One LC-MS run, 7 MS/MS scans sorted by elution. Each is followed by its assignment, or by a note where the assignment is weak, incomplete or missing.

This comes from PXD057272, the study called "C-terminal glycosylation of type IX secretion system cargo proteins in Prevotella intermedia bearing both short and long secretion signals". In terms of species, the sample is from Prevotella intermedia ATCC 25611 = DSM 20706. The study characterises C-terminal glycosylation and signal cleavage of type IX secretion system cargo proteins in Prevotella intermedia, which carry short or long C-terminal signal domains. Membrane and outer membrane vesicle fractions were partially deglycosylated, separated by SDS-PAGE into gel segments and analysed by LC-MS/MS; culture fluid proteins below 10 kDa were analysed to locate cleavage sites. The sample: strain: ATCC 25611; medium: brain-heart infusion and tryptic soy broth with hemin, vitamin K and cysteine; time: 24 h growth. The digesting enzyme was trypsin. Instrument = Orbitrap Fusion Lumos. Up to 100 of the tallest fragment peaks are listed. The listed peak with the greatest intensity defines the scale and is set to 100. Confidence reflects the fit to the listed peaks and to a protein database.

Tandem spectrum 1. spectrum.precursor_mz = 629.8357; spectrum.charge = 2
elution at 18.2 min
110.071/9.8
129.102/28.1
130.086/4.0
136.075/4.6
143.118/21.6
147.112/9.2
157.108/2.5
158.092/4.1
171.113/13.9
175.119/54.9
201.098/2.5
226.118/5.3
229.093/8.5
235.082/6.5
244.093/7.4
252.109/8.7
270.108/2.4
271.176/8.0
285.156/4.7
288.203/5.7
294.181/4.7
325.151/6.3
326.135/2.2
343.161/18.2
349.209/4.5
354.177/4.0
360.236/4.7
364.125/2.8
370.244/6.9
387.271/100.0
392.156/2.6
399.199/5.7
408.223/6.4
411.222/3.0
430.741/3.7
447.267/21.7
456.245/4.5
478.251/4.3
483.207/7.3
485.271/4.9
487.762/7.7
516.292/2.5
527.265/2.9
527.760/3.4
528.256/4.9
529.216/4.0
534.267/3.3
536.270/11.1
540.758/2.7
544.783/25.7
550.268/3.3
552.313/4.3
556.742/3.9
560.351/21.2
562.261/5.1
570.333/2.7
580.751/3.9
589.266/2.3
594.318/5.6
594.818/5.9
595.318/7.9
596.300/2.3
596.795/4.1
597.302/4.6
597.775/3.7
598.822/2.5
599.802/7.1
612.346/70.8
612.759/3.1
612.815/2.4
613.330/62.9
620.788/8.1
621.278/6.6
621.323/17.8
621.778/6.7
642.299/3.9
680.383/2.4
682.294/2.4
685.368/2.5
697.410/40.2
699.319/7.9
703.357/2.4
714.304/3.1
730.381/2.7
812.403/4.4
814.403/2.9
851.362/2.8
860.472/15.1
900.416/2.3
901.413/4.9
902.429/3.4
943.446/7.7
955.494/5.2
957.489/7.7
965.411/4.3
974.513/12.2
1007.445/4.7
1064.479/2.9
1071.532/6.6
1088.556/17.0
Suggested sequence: AVNNYHISGKR
Reliability: confident
Fragment annotation: y1+ +R at 175.119, y3+ +GK at 360.236, y4+ +S at 447.267, y5+ +I at 560.351, y6+ +H at 697.410, y6++ at 349.209, y7+ +Y at 860.472, y7++ at 430.741, y8+ +N at 974.513, y8++ at 487.762, y9+ +N at 1088.556, y9++ at 544.783, y10++ +V at 594.318, b2+ +AV at 171.113, b3+ +N at 285.156, b4+ +N at 399.199, b5+ +Y at 562.261, b6+ +H at 699.319, b7+ +I at 812.403, y1-H2O+ at 157.108, y1-NH3+ at 158.092, y6-NH3+ at 680.383, y8-NH3+ at 957.489, y9-NH3+ at 1071.532, y9-NH3++ at 536.270, b6-NH3+ at 682.294, b10-NH3++ at 534.267, a2+ at 143.118, precursor-NH3++ at 621.323, int. NNY at 392.156, int. NYHI at 528.256, int. NNYH at 529.216, imm. H at 110.071, imm. Y at 136.075, y10++ iso1 at 594.818, y10++ iso2 at 595.318

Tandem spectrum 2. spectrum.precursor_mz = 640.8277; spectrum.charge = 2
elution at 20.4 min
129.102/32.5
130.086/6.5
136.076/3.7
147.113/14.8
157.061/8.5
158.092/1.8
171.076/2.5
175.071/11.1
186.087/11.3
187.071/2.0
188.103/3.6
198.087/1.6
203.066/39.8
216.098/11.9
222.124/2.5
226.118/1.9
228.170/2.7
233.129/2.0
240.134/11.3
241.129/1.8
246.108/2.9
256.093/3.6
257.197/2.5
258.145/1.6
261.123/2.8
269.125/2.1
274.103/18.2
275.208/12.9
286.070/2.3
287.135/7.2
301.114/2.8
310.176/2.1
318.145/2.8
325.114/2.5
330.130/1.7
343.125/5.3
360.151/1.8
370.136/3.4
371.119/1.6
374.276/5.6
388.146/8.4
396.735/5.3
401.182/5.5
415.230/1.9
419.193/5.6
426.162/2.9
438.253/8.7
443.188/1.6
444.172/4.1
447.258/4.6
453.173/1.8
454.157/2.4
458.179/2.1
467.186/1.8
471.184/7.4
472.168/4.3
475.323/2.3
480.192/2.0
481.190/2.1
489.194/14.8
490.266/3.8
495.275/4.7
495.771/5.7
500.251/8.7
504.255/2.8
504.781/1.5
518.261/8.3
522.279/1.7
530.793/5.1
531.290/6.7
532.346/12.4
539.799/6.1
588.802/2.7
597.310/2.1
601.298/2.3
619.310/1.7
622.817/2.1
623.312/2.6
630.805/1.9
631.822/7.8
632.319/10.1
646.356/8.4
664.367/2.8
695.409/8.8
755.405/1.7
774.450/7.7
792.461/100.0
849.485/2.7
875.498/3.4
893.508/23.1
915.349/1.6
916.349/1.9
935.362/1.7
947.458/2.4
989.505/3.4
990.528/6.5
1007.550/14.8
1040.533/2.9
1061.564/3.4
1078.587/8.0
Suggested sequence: SDANTPYGTVKK
Reliability: confident
Fragment annotation: y1+ +K at 147.113, y2+ +K at 275.208, y3+ +V at 374.276, y4+ +T at 475.323, y5+ +G at 532.346, y6+ +Y at 695.409, y7+ +P at 792.461, y7++ at 396.735, y8+ +T at 893.508, y8++ at 447.258, y9+ +N at 1007.550, y10+ +A at 1078.587, y10++ at 539.799, y11++ +D at 597.310, b2+ +SD at 203.066, b3+ +A at 274.103, b4+ +N at 388.146, b5+ +T at 489.194, y1-H2O+ at 129.102, y1-NH3+ at 130.086, y2-H2O+ at 257.197, y7-H2O+ at 774.450, y8-H2O+ at 875.498, y8-H2O++ at 438.253, y9-NH3+ at 990.528, y9-H2O++ at 495.275, y9-NH3++ at 495.771, y10-NH3+ at 1061.564, y10-H2O++ at 530.793, y10-NH3++ at 531.290, y11-NH3++ at 588.802, b3-H2O+ at 256.093, b4-H2O+ at 370.136, b4-NH3+ at 371.119, b5-H2O+ at 471.184, b5-NH3+ at 472.168, a2+ at 175.071, a3+ at 246.108, a4+ at 360.151, precursor-H2O++ at 631.822, precursor-NH3++ at 632.319, int. AN-CO at 158.092, int. AN at 186.087, int. DA at 187.071, int. NT-CO at 188.103, int. NT-H2O at 198.087, int. NT at 216.098, int. VK at 228.170, int. PY-CO at 233.129, int. GTV-H2O at 240.134, int. GTV at 258.145, int. PY at 261.123, int. ANT-H2O at 269.125, int. ANT at 287.135, int. DAN at 301.114, int. PYG at 318.145, int. TPYG at 419.193, int. PYGTV at 518.261, int. PYGTVK at 646.356, imm. Y at 136.076

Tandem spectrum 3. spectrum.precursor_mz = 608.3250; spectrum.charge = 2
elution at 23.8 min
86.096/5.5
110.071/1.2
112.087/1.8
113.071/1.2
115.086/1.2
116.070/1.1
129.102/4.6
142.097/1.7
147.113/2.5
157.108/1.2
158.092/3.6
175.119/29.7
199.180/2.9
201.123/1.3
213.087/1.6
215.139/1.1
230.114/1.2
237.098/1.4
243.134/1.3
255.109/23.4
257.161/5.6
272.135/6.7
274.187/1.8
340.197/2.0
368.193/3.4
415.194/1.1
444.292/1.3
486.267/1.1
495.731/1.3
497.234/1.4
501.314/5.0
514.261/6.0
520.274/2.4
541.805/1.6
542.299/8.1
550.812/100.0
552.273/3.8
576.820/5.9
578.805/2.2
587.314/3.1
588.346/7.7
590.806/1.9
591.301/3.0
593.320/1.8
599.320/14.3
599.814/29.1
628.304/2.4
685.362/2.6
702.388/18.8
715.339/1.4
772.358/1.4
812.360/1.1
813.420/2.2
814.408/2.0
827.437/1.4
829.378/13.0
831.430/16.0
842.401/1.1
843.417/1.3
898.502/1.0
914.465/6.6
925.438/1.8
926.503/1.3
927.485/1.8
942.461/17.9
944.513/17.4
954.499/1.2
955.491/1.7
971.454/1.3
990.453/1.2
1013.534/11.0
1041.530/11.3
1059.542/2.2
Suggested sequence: DRIENSGGLVR
Reliability: confident
Fragment annotation: y1+ +R at 175.119, y2+ +V at 274.187, y4+ +GL at 444.292, y5+ +G at 501.314, y6+ +S at 588.346, y7+ +N at 702.388, y8+ +E at 831.430, y9+ +I at 944.513, y10++ +R at 550.812, b2+ +DR at 272.135, b4+ +IE at 514.261, b5+ +N at 628.304, b6+ +S at 715.339, b7+ +G at 772.358, b8+ +G at 829.378, b8++ at 415.194, b9+ +L at 942.461, b10+ +V at 1041.530, y1-H2O+ at 157.108, y1-NH3+ at 158.092, y2-NH3+ at 257.161, y7-NH3+ at 685.362, y8-H2O+ at 813.420, y8-NH3+ at 814.408, y9-H2O+ at 926.503, y9-NH3+ at 927.485, y10-H2O++ at 541.805, y10-NH3++ at 542.299, b2-NH3+ at 255.109, b3-NH3+ at 368.193, b4-NH3+ at 497.234, b8-NH3+ at 812.360, b9-NH3+ at 925.438, a4+ at 486.267, a9+ at 914.465, a10+ at 1013.534, precursor-H2O++ at 599.320, precursor-NH3++ at 599.814, int. IE-CO at 215.139, int. IE at 243.134, imm. L/I at 86.096, imm. R-NH3 at 112.087

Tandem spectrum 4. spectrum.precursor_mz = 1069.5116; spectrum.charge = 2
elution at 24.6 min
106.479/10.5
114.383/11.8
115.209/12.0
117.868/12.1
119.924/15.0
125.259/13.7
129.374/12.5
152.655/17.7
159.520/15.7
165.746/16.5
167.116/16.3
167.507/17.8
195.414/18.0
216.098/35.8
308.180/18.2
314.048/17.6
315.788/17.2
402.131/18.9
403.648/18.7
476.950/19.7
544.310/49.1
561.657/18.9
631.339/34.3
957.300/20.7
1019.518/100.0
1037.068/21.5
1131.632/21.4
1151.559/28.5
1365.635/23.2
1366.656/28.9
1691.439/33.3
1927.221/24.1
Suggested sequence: LTNTNQTSQMPQYSPDGKK
Reliability: tentative
Fragment annotation: y5+ at 544.310, y6+ +S at 631.339, y9+ +PQY at 1019.518, y12+ +SQM at 1365.635

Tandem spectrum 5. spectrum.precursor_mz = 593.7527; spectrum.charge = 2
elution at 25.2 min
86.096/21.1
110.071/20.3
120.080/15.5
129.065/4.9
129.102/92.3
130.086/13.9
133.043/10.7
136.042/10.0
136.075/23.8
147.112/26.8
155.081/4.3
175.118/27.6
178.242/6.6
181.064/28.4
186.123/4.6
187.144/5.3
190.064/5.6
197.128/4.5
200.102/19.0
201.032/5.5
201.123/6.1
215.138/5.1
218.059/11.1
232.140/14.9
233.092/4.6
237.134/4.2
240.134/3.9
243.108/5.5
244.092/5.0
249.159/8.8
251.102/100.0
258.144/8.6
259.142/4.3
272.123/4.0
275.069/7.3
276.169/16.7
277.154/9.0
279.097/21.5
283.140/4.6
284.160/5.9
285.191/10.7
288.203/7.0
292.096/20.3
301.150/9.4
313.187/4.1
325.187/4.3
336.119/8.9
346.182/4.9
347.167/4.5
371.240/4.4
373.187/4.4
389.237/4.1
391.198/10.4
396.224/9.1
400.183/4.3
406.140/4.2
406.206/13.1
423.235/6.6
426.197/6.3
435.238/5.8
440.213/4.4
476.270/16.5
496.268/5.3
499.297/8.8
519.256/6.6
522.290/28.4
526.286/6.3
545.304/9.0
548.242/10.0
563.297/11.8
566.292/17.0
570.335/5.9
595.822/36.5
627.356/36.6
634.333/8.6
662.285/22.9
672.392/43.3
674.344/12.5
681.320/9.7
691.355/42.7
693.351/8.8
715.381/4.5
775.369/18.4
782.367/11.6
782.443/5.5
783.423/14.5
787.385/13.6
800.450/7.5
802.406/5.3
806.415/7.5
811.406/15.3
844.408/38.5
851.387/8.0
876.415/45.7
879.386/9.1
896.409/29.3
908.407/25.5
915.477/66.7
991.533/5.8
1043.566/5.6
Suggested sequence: DYGC(cam)GAQM(ox)LR
Reliability: confident
Fragment annotation: y1+ +R at 175.118, y2+ +L at 288.203, y3+ +M(ox) at 435.238, y4+ +Q at 563.297, y5+ +A at 634.333, y6+ +G at 691.355, y6++ at 346.182, y7+ +C(cam) at 851.387, y7++ at 426.197, y8+ +G at 908.407, b2+ +DY at 279.097, b3+ +G at 336.119, y3-CH4SO+ at 371.240, y4-CH4SO+ at 499.297, y5-CH4SO+ at 570.335, y6-CH4SO+ at 627.356, y7-CH4SO+ at 787.385, y8-CH4SO+ at 844.408, a2+ at 251.102, imm. L/I at 86.096, imm. C(cam) at 133.043, imm. Y at 136.075

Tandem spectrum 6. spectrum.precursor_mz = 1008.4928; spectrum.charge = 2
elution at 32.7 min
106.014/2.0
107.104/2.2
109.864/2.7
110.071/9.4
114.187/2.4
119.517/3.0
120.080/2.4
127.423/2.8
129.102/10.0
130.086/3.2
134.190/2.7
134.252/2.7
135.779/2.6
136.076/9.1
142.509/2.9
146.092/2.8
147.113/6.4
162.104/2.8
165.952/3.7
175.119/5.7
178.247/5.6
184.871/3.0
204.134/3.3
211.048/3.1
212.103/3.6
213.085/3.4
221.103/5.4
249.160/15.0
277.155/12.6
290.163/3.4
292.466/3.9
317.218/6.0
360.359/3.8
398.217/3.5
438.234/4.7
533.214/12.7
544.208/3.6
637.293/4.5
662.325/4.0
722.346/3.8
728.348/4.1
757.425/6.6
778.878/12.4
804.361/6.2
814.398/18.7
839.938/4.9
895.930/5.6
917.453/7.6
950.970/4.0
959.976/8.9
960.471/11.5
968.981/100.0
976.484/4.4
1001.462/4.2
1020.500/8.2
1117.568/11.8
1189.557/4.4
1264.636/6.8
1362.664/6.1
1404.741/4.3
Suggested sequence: LYLSM(ox)QFEYDKQHLGK
Reliability: fairly confident
Fragment annotation: y1+ +K at 147.113, y2+ +G at 204.134, y3+ +L at 317.218, y9+ at 1117.568, y10+ +F at 1264.636, b2+ +LY at 277.155, y1-H2O+ at 129.102, y1-NH3+ at 130.086, a2+ at 249.160, imm. H at 110.071, imm. F at 120.080, imm. Y at 136.076

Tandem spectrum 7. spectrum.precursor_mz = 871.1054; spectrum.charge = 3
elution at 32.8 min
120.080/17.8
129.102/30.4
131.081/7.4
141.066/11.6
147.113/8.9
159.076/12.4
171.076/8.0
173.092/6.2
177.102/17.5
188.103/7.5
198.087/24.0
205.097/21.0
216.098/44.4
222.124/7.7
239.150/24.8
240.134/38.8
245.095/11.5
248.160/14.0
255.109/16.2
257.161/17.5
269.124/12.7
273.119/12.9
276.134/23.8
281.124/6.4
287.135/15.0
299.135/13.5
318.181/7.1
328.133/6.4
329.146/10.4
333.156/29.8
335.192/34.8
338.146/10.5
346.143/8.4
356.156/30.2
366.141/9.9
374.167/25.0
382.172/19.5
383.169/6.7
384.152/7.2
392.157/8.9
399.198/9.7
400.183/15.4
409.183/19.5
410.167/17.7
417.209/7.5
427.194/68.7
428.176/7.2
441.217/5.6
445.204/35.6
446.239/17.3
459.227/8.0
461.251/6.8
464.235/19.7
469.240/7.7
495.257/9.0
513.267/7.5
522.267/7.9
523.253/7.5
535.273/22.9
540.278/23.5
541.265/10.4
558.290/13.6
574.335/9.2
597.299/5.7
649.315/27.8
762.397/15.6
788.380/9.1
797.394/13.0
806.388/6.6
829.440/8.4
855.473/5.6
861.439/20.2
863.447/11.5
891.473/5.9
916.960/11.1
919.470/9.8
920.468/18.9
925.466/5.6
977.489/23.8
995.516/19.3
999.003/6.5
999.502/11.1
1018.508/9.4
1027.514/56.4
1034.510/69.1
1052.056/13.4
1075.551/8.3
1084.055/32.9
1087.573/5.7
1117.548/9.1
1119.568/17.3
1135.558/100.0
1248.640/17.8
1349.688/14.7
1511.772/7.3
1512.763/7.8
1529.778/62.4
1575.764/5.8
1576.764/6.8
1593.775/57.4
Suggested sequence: GTNTAIGFQKPM(ox)TITGGGTLNAESTK
Reliability: confident
Fragment annotation: y1+ +K at 147.113, y2+ +T at 248.160, y3+ +S at 335.192, y4+ +E at 464.235, y5+ +A at 535.273, y6+ +N at 649.315, y7+ +L at 762.397, y8+ +T at 863.447, y9+ +G at 920.468, y10+ +G at 977.489, y11+ +G at 1034.510, y12+ +T at 1135.558, y13+ +I at 1248.640, y14+ +T at 1349.688, y16+ +PM(ox) at 1593.775, y16++ at 797.394, y17++ +K at 861.439, y19++ +FQ at 999.003, y20++ +G at 1027.514, y21++ +I at 1084.055, y22++ +A at 1119.568, b2+ +GT at 159.076, b3+ +N at 273.119, b4+ +T at 374.167, b5+ +A at 445.204, b6+ +I at 558.290, b19++ at 925.466, y1-H2O+ at 129.102, y12-H2O+ at 1117.548, y16-CH4SO+ at 1529.778, y16-H2O+ at 1575.764, y16-NH3+ at 1576.764, y16-H2O++ at 788.380, y17-CH4SO++ at 829.440, y20-CH4SO++ at 995.516, y20-H2O++ at 1018.508, y21-CH4SO++ at 1052.056, y21-NH3++ at 1075.551, y22-CH4SO++ at 1087.573, b2-H2O+ at 141.066, b3-H2O+ at 255.109, b4-H2O+ at 356.156, b5-H2O+ at 427.194, b5-NH3+ at 428.176, b6-H2O+ at 540.278, b6-NH3+ at 541.265, b7-H2O+ at 597.299, a2+ at 131.081, a5+ at 417.209, int. TA at 173.092, int. GF-CO at 177.102, int. TN-CO at 188.103, int. TN-H2O at 198.087, int. GF at 205.097, int. TN at 216.098, int. PM(ox) at 245.095, int. QK at 257.161, int. NTA-H2O at 269.124, int. FQ at 276.134, int. NTA at 287.135, int. IGF at 318.181, int. PM(ox)T-H2O at 328.133, int. GFQ at 333.156, int. PM(ox)T at 346.143, int. IGFQ at 446.239, int. PM(ox)TI at 459.227, int. GFQK at 461.251, imm. F at 120.080, y19++ iso1 at 999.502